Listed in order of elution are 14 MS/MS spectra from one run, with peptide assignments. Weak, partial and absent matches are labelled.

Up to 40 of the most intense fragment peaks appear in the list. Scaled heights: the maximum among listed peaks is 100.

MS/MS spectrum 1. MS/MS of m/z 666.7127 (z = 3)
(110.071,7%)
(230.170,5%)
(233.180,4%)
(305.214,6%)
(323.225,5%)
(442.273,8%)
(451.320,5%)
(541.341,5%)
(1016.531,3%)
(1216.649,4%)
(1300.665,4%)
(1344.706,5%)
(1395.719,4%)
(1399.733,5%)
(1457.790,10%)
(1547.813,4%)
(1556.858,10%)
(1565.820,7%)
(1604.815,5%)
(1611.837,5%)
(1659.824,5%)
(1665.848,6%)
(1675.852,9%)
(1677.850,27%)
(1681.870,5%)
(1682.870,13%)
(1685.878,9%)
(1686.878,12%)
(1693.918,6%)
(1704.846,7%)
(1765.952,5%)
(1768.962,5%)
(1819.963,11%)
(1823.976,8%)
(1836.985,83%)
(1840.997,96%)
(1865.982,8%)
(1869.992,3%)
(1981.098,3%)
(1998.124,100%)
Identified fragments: [(451.320, "y1 +K[TMTpro]"), (1016.531, "y6"), (1216.649, "y8 +SI"), (1344.706, "y9 +Q"), (1457.790, "y10 +I"), (1556.858, "y11 +V"), (442.273, "b1 +[TMTpro]-H"), (541.341, "b2 +V"), (1547.813, "b11"), (1998.124, "p"), (110.071, "imm. H"), (305.214, "tag ion")]
Suggested sequence: [TMTpro]-HVIQSISAQQEK[TMTpro] with a sodium ion in place of a proton (+21.982 Da); the site is not settled, weak, 40%

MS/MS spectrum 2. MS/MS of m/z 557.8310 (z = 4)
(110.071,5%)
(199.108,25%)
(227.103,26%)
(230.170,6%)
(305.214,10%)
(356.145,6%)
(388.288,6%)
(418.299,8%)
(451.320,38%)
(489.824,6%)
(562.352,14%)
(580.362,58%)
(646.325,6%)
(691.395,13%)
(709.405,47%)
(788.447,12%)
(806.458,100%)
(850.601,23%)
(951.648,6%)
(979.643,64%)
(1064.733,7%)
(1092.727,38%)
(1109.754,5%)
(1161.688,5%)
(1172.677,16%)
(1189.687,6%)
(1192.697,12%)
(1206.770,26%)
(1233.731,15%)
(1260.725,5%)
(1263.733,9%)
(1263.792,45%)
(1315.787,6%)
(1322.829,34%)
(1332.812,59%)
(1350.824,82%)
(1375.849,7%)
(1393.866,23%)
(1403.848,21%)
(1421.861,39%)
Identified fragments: [(451.320, "y1 +K[TMTpro]"), (580.362, "y2 +E"), (709.405, "y3 +E"), (806.458, "y4 +P"), (418.299, "b1 +[TMTpro]-L"), (850.601, "b2 +K[TMTpro]"), (979.643, "b3 +E"), (1092.727, "b4 +L"), (1206.770, "b5 +N"), (1263.792, "b6 +G"), (1350.824, "b7 +S"), (1421.861, "b8 +A"), (562.352, "y2-H2O"), (691.395, "y3-H2O"), (788.447, "y4-H2O"), (1332.812, "b7-H2O"), (1403.848, "b8-H2O"), (951.648, "a3"), (1064.733, "a4"), (1322.829, "a7"), (1393.866, "a8"), (199.108, "internal PE-CO"), (227.103, "internal PE"), (356.145, "internal PEE"), (305.214, "tag ion")]
Suggested sequence: [TMTpro]-LK[TMTpro]ELNGSAPEEK[TMTpro] isolated at M+1, strong, 90%

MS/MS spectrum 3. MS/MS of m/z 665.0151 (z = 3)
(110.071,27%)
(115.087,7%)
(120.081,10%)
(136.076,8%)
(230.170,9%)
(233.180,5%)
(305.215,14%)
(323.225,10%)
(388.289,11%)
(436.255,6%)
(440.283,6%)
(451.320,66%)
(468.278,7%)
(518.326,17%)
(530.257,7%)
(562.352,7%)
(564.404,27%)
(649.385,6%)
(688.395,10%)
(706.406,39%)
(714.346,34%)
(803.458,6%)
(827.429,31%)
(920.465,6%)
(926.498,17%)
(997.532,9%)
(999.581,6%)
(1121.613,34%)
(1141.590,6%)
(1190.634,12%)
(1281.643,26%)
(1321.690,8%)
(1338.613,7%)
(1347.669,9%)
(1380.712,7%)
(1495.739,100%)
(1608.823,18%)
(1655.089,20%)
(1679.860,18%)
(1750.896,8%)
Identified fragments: [(451.320, "y1 +K[TMTpro]"), (564.404, "y2 +L"), (436.255, "b1 +[TMTpro]-M"), (714.346, "b3 +YD"), (827.429, "b4 +L"), (926.498, "b5 +V"), (997.532, "b6 +A"), (1141.590, "b8 +GS"), (110.071, "imm. H"), (136.076, "imm. Y"), (305.215, "tag ion")]
Suggested sequence: [TMTpro]-MYDLVAGSHC[Trioxidation]LK[TMTpro], strong, 85%

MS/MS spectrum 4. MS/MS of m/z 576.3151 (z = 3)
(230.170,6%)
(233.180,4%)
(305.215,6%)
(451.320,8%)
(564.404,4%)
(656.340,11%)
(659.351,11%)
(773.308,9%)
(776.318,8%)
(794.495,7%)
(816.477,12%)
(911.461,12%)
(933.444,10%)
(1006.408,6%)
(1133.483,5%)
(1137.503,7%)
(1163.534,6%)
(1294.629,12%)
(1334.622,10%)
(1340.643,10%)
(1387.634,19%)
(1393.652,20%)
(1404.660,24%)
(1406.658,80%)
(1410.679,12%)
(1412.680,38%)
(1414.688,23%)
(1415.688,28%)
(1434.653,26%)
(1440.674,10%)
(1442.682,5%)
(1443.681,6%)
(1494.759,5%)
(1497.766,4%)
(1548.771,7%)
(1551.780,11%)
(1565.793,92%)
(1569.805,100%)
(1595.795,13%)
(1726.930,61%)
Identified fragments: [(451.320, "y1 +K[TMTpro]"), (564.404, "y2 +L"), (816.477, "y4 +TE[Cation:Na]"), (911.461, "b5"), (1163.534, "b7 +TE[Cation:Na]"), (1726.930, "p"), (305.215, "tag ion")]
Suggested sequence: [TMTpro]-MNVFDTELK[TMTpro] plus a sodium ion in place of a proton (+21.982 Da), site not determined, very weak, 35%

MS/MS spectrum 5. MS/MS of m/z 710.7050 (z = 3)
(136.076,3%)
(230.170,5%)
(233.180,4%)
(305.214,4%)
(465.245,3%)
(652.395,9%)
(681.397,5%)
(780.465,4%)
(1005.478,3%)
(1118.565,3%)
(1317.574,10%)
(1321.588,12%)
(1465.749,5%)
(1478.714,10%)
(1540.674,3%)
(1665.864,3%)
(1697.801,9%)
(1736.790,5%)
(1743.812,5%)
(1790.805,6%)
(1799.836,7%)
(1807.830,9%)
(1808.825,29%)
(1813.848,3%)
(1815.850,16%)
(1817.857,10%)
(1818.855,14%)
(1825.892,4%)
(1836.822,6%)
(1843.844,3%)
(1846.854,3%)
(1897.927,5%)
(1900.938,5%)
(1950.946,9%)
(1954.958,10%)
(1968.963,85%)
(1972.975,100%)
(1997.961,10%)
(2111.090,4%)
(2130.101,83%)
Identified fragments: [(652.395, "y4"), (1005.478, "y7 +SED[Cation:Na]"), (1118.565, "y8 +L"), (1465.749, "y11 +SFL"), (1665.864, "y13 +TV"), (465.245, "b1 +[TMTpro]-C[Carbamidomethyl]"), (1478.714, "b10"), (2130.101, "p"), (305.214, "tag ion")]
Suggested sequence: [TMTpro]-C[Carbamidomethyl]TVSFLLSEDGSGK[TMTpro] with a sodium ion in place of a proton (+21.982 Da); the site is not settled, weak, 40%

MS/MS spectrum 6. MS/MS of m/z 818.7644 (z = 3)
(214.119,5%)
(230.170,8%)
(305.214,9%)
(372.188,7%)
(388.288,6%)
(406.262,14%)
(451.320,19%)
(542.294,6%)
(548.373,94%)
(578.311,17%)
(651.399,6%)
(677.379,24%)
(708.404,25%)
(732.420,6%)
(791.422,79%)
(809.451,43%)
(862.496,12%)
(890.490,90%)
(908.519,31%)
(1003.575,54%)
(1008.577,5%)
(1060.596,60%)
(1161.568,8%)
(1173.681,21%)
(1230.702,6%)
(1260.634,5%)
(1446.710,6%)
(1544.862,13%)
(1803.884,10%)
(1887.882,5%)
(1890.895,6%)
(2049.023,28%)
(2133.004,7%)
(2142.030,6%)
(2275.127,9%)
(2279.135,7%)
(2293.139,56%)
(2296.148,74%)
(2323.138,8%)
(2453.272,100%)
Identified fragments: [(451.320, "y1 +K[TMTpro]"), (651.399, "y3 +AE"), (1161.568, "y9"), (1260.634, "y10 +V"), (1446.710, "y11 +W"), (2049.023, "y17"), (406.262, "b1 +[TMTpro]-T"), (732.420, "b5"), (1008.577, "b7 +YL"), (1803.884, "b15"), (305.214, "tag ion")]
Suggested sequence: [TMTpro]-TPSAAYLWVGTGASDAEK[TMTpro], carrying a sodium ion in place of a proton (+21.982 Da) at an undetermined site, weak, 40%

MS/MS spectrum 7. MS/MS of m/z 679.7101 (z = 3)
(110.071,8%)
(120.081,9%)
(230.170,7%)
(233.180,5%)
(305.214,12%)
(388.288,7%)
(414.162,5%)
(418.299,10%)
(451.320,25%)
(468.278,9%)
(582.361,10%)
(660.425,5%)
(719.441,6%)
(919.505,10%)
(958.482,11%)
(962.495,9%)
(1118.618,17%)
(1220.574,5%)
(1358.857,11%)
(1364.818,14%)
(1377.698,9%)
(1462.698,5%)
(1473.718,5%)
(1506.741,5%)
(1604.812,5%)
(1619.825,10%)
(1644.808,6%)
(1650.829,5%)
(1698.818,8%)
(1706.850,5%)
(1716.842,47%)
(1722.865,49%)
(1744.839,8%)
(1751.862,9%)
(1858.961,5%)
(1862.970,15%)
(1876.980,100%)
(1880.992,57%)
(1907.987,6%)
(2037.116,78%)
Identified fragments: -
Suggested sequence: no reliable match

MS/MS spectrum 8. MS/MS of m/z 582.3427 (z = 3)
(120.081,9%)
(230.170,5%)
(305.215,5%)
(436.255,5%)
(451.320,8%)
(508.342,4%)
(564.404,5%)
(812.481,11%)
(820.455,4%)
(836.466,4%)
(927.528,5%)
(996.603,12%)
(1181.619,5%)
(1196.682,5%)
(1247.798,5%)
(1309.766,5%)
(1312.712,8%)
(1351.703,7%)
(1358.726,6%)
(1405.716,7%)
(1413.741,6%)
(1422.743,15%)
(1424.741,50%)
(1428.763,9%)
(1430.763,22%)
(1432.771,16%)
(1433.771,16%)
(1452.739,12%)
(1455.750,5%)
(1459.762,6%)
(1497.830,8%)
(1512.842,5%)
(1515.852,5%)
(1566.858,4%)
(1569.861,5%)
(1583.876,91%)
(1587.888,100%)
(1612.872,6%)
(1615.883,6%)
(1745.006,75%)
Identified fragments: -
Suggested sequence: no reliable match

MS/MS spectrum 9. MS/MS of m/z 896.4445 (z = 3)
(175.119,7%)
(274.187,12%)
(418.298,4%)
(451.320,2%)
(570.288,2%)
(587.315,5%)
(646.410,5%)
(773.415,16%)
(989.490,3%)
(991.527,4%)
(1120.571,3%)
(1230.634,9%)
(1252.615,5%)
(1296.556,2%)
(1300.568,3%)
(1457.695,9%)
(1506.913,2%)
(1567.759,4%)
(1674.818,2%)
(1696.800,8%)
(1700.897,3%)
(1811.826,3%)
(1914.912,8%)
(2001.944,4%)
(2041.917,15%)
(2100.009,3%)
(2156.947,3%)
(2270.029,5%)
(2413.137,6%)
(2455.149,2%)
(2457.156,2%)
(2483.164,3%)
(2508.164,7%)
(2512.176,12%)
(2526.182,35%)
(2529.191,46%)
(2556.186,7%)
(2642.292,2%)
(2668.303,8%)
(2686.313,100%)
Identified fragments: [(175.119, "y1 +R"), (274.187, "y2 +V"), (587.315, "y5 +PSE"), (773.415, "y7 +SV"), (989.490, "y9 +TD"), (1230.634, "y11 +IQ"), (1567.759, "y14 +LSD[Cation:Na]"), (1696.800, "y15 +E"), (1811.826, "y16 +D"), (2041.917, "y18 +TE"), (2156.947, "y19 +D"), (2270.029, "y20 +L"), (418.298, "b1 +[TMTpro]-L"), (646.410, "b3 +LD"), (991.527, "b6 +TED"), (1120.571, "b7 +E"), (1457.695, "b10 +LSD[Cation:Na]"), (1914.912, "b14"), (2001.944, "b15 +S"), (570.288, "y5-NH3")]
Suggested sequence: [TMTpro]-LLDTEDELSDIQTDSVPSEVR plus a sodium ion in place of a proton (+21.982 Da), site not determined, strong, 90%

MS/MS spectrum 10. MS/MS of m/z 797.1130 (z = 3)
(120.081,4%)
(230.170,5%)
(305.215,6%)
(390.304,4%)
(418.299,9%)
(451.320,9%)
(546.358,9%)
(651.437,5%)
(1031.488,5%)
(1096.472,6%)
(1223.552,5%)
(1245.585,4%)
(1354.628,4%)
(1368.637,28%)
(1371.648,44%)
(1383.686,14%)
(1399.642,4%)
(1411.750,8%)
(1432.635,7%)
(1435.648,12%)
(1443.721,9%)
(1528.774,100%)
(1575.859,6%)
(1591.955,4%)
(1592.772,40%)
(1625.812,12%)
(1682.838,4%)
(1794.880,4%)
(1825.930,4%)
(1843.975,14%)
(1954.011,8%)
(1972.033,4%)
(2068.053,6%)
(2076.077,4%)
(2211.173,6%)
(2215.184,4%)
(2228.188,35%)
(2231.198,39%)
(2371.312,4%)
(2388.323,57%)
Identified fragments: [(451.320, "y1 +K[TMTpro]"), (651.437, "y3 +SL"), (1575.859, "y11"), (1843.975, "y14 +PGN"), (1972.033, "y15 +Q"), (418.299, "b1 +[TMTpro]-I"), (546.358, "b2 +Q"), (1383.686, "b10"), (1625.812, "b12 +LE"), (1825.930, "b14 +LS"), (1954.011, "y15-H2O"), (390.304, "a1"), (120.081, "imm. F"), (305.215, "tag ion")]
Suggested sequence: [TMTpro]-IQPGNPSFTDLELSLK[TMTpro] with a sodium ion in place of a proton (+21.982 Da) (unlocalised), strong, 90%

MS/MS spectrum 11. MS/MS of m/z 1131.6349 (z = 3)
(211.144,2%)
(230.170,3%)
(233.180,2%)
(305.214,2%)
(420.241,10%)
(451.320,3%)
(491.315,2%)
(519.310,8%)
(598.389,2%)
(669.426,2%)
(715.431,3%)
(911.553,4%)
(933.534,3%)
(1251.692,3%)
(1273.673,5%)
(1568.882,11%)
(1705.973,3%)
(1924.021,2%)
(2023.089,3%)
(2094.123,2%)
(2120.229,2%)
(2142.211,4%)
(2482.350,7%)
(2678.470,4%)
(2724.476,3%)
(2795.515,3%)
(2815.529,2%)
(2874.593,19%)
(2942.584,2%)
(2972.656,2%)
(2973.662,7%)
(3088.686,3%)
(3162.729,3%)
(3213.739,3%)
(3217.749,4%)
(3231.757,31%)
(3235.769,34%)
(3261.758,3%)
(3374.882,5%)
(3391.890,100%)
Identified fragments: [(451.320, "y1 +K[TMTpro]"), (598.389, "y2 +F"), (669.426, "y3 +A"), (911.553, "y5 +IE"), (1251.692, "y8 +PQD"), (2678.470, "y18"), (2874.593, "y20 +PV"), (2973.662, "y21 +V"), (420.241, "b1 +[TMTpro]-D"), (519.310, "b2 +V"), (715.431, "b4 +PV"), (2142.211, "b14"), (2482.350, "b17 +PQD"), (2724.476, "b19 +IE"), (2795.515, "b20 +A"), (2942.584, "b21 +F"), (491.315, "a2"), (305.214, "tag ion")]
Suggested sequence: [TMTpro]-DVPVGSIIC[Carbamidomethyl]ITVEK[TMTpro]PQDIEAFK[TMTpro] and a sodium ion in place of a proton (+21.982 Da), position not fixed by the fragments, weak, 40%

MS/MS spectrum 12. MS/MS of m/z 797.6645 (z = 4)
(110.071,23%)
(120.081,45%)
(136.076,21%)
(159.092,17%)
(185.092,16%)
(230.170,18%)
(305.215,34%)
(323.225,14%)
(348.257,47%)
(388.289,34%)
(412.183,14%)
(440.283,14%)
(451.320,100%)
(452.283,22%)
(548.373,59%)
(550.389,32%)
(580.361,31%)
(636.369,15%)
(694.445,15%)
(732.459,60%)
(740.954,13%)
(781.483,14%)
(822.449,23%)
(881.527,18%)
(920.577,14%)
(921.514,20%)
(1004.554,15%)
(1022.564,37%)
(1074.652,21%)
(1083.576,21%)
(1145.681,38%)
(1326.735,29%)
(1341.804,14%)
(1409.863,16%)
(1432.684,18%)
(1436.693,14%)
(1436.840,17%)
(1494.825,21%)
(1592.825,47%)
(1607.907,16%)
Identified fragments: [(451.320, "y1 +K[TMTpro]"), (548.373, "y2 +P"), (732.459, "y4 +PS"), (452.283, "b1 +[TMTpro]-F"), (636.369, "b3 +PS"), (822.449, "b4 +W"), (921.514, "b5 +V"), (1022.564, "b6 +T"), (1004.554, "b6-H2O"), (120.081, "imm. F"), (159.092, "imm. W"), (305.215, "tag ion")]
Suggested sequence: [TMTpro]-FPSWVTFEDNEVGC[Carbamidomethyl]PSPTVPSPK[TMTpro] isolated at M+2, strong, 85%

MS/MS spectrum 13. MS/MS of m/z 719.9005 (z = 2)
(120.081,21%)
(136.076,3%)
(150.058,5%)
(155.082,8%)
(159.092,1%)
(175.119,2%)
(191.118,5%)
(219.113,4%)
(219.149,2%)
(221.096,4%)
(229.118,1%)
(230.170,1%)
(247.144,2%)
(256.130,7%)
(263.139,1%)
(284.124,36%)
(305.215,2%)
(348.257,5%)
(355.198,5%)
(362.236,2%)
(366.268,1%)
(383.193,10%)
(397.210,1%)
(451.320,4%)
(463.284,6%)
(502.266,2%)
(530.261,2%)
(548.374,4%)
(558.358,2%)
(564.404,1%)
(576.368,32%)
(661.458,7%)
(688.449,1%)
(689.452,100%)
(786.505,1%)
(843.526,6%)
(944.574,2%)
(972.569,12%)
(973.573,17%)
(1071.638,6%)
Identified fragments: [(150.058, "y1 +M"), (221.096, "y2 +A"), (362.236, "b1 +[TMTpro]-G"), (463.284, "b2 +T"), (576.368, "b3 +L"), (689.452, "b4 +L"), (786.505, "b5 +P"), (843.526, "b6 +G"), (972.569, "b7 +E"), (1071.638, "b8 +V"), (558.358, "b3-H2O"), (548.374, "a3"), (661.458, "a4"), (944.574, "a7"), (155.082, "internal PG"), (191.118, "internal FA-CO"), (219.113, "internal FA"), (219.149, "internal VF-CO"), (229.118, "internal EV"), (247.144, "internal VF"), (284.124, "internal PGE"), (383.193, "internal PGEV"), (397.210, "internal LPGE"), (530.261, "internal PGEVF"), (120.081, "imm. F"), (305.215, "tag ion")]
Suggested sequence: [TMTpro]-GTLLPGEVFAM, very strong, 99%

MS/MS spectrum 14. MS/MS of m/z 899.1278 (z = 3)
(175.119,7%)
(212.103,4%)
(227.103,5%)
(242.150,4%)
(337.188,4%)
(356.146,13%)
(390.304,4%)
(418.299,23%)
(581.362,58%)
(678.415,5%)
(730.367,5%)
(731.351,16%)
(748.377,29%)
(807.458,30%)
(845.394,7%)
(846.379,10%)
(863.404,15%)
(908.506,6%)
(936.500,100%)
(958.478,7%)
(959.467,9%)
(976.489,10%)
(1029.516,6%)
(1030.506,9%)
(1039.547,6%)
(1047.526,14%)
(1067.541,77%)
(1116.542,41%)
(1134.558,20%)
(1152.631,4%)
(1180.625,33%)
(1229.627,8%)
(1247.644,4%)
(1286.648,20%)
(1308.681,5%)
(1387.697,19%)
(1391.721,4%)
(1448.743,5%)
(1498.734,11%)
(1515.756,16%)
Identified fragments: [(175.119, "y1 +R"), (748.377, "y7"), (863.404, "y8 +D"), (976.489, "y9 +I"), (1047.526, "y10 +A"), (1116.542, "y11 +S[Dehydrated]"), (1229.627, "y12 +I"), (1286.648, "y13 +G"), (1387.697, "y14 +T"), (1515.756, "y15 +Q"), (418.299, "b1 +[TMTpro]-I"), (581.362, "b2 +Y"), (678.415, "b3 +P"), (807.458, "b4 +E"), (936.500, "b5 +E"), (1067.541, "b6 +M"), (1180.625, "b7 +I"), (1308.681, "b8 +Q"), (730.367, "y7-H2O"), (731.351, "y7-NH3"), (845.394, "y8-H2O"), (846.379, "y8-NH3"), (958.478, "y9-H2O"), (959.467, "y9-NH3"), (1029.516, "y10-H2O"), (1030.506, "y10-NH3"), (1498.734, "y15-NH3"), (1391.721, "b9-H2O"), (1448.743, "b10-H2O"), (390.304, "a1"), (908.506, "a5"), (1039.547, "a6"), (1152.631, "a7"), (227.103, "internal PE"), (242.150, "internal IQ"), (356.146, "internal PEE")]
Suggested sequence: [TMTpro]-IYPEEMIQTGIS[Dehydrated]AIDGMNSIAR, moderate, 70%; or [TMTpro]-IYPEEMIQT[Dehydrated]GISAIDGMNSIAR, very weak, 10%
The site of the modification is ambiguous.

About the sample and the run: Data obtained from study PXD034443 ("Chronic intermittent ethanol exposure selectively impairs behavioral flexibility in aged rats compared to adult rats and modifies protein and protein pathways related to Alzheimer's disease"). This one is from Rattus norvegicus. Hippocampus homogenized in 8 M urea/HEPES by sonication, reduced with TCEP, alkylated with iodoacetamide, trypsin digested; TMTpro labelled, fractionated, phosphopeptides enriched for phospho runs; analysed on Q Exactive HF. The sample: material: hippocampus; time: aged (70 weeks old at start); tmt mix: ethanol gavage and water gavage rats; fraction: 7. Proteins were digested with trypsin. The experiment used Q Exactive HF as its mass spectrometer.